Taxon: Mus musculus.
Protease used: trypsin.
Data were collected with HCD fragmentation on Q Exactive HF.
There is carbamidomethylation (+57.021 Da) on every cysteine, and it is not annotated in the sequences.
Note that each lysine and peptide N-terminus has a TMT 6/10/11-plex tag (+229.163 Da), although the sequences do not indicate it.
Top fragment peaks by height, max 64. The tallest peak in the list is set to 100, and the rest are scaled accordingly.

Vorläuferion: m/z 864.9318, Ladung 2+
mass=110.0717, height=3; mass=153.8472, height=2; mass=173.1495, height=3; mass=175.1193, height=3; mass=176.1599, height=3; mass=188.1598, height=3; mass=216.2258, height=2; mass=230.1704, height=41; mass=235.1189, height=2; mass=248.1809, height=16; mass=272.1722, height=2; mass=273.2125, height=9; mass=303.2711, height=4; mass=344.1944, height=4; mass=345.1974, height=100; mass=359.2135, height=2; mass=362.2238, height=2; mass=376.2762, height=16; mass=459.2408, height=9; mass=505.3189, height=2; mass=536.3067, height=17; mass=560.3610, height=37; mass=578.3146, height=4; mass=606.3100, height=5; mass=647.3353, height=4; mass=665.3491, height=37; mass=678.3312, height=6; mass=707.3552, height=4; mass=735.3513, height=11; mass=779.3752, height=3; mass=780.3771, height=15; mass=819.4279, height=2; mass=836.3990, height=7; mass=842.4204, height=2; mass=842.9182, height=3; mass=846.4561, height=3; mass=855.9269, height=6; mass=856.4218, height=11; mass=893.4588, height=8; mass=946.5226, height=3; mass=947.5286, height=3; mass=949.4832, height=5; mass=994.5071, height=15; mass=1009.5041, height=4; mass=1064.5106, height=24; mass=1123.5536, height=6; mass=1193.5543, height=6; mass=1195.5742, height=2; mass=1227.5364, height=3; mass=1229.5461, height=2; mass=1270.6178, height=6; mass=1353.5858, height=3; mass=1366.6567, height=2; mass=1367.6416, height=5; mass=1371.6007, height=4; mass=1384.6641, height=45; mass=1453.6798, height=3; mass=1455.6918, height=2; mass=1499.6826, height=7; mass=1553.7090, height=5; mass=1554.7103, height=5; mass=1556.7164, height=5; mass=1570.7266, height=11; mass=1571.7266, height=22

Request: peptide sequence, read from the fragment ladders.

Precursor m/z 864.9318, charge 2+, neutral mass 1727.849 Da.

y fragments, read from the C-terminus, starting with one water and one proton (19.018):
y1 376.2762: +357.2584 = K(+229.16)
y2 536.3067: +160.0305 = C(+57.02)
y3 665.3491: +129.0424 = E
y4 780.3771: +115.0280 = D
y5 893.4588: +113.0817 = L/I
y6 994.5071: +101.0483 = T
y7 1123.5536: +129.0465 = E
y8 1270.6178: +147.0642 = F
y9 1384.6641: +114.0463 = N
Gap from the last y ion to MH+: 344.19 = a gap consistent with D, after taking off the terminal +229.16

b series from the N-terminal end, starting value H+ (1.007):
b1 345.1974: +344.1901 = a gap consistent with D, after taking off the terminal +229.16
b2 459.2408: +114.0434 = N
b3 606.3100: +147.0692 = F
b4 735.3513: +129.0413 = E
b5 836.3990: +101.0477 = T
b6 949.4832: +113.0842 = L/I
b7 1064.5106: +115.0274 = D
b8 1193.5543: +129.0437 = E
b9 1353.5858: +160.0315 = C(+57.02)
Last b -> MH+ - H2O (whole peptide): 357.26 = K(+229.16)

Combined: [344.1901]NFETLDECK. These steps give only the mass of each gap. Read L as L or I.

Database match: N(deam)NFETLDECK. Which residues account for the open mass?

(tmt)-N(deam) weighs 344.190, for the gap of 344.1901.
Peptide mass: 1727.844 Da (calculated).

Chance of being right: 99%
Fragment matches:
m/z 345.1974: b(1)+
m/z 1384.6641: y(9)+
m/z 230.1704: whole tag
m/z 665.3491: y(3)+
m/z 1064.5106: b(7)+
m/z 536.3067: y(2)+
m/z 376.2762: y(1)+
m/z 780.3771: y(4)+
m/z 994.5071: y(6)+
m/z 735.3513: b(4)+
m/z 856.4218: precursor-NH3++
m/z 459.2408: b(2)+
m/z 893.4588: y(5)+
m/z 836.3990: b(5)+
m/z 1270.6178: y(8)+
m/z 1193.5543: b(8)+
m/z 1123.5536: y(7)+
m/z 855.9269: precursor-H2O++
m/z 606.3100: b(3)+
m/z 1367.6416: y(9)-NH3+
m/z 949.4832: b(6)+
m/z 707.3552: a(4)+
m/z 578.3146: a(3)+
m/z 647.3353: y(3)-H2O+
m/z 1353.5858: b(9)+
m/z 1366.6567: y(9)-H2O+